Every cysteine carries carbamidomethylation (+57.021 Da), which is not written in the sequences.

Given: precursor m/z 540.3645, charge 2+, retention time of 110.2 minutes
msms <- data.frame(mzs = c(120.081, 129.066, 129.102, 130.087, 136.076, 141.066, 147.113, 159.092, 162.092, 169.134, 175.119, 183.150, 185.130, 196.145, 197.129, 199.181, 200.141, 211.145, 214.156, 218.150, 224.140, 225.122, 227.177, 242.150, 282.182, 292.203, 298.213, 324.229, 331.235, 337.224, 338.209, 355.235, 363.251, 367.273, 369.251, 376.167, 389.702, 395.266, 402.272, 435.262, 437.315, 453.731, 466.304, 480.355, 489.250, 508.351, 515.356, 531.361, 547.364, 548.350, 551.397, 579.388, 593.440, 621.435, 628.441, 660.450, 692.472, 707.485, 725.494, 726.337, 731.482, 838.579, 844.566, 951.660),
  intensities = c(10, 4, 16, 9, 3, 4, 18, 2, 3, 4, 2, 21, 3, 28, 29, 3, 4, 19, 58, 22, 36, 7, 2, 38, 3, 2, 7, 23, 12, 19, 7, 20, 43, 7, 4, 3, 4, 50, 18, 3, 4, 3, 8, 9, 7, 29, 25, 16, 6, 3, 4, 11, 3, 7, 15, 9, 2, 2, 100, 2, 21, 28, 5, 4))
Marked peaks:
  129.102 y(1)-H2O
  130.087 y(1)-NH3
  147.113 y(1)
  183.150 int(LP-CO)
  185.130 int(LA)
  199.181 int(LL-CO)
  200.141 y(2)-H2O
  211.145 int(LP)
  214.156 a(2)
  218.150 y(2)
  224.140 b(2)-H2O
  225.122 b(2)-NH3
  227.177 int(LL)
  242.150 b(2)
  298.213 int(LLA)
  324.229 int(LLP)
  331.235 y(3)
  337.224 b(3)-H2O
  338.209 b(3)-NH3
  355.235 b(3)
  363.251 y(7)++
  369.251 int(LAIA)
  395.266 int(PLLA)
  402.272 y(4)
  435.262 b(4)-NH3
  437.315 int(LLPL)
  508.351 int(PLLAI)
  515.356 y(5)
  531.361 parent-H2O++
  547.364 b(5)-H2O
  548.350 b(5)-NH3
  579.388 int(PLLAIA)
  628.441 y(6)
  660.450 b(6)-H2O
  725.494 y(7)
  731.482 b(7)-H2O
  838.579 y(8)
  844.566 b(8)-H2O
  951.660 y(9)
Best hit: QLLPLLAIAK
Match confidence: 99%
Monoisotopic mass: 1078.7114 Da
Share of listed intensity explained: 83%
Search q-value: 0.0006
Source protein: Osiris 9 (100190962, A0A8R2M8U0)
Protein's organism: Bombyx mori
Measured neutral mass: 1078.714 Da
Residues whose order the peaks leave open: none

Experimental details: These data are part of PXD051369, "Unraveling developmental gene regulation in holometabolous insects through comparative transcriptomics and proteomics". The sample is from Bombyx mori. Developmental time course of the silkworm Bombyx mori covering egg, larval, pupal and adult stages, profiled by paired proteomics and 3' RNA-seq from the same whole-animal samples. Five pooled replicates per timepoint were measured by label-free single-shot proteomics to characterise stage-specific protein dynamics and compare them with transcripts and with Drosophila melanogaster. Recorded for this sample: material: whole animal; time: pupa, day 3 post-pupation; stage: pupa. Protein cleavage by trypsin. MS/MS on Orbitrap Exploris 480, fragmentation by HCD.